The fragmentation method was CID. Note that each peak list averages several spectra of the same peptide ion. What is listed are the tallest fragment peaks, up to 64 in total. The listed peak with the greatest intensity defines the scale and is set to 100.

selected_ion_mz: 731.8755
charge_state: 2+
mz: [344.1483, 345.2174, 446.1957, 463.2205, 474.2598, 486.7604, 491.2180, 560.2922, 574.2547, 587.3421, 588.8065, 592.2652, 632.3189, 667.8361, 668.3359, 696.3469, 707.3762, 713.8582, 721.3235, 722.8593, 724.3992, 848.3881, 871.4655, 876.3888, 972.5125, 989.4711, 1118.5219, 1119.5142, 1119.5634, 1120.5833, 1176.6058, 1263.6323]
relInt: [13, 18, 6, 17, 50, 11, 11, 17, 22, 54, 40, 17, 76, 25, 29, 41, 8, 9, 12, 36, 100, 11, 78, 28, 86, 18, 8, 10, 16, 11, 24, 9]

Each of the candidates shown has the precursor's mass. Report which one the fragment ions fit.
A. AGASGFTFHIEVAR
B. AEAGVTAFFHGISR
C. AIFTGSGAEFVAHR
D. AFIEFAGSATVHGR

A

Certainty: secure, 99%
Annotated peaks: 344.1483 b5, 345.2174 y3, 463.2205 a6, 474.2598 y4, 486.7604 y8(2+), 491.2180 b6, 560.2922 y9(2+), 574.2547 b7-18, 587.3421 y5, 588.8065 y10(2+), 592.2652 b7, 632.3189 y11(2+), 667.8361 y12(2+), 668.3359 y12(2+) iso1, 696.3469 y13(2+), 707.3762 y6-17, 721.3235 b8-18, 722.8593 precursor-18(2+), 724.3992 y6, 848.3881 a9, 871.4655 y7, 876.3888 b9, 972.5125 y8, 989.4711 b10, 1176.6058 y10, 1263.6323 y11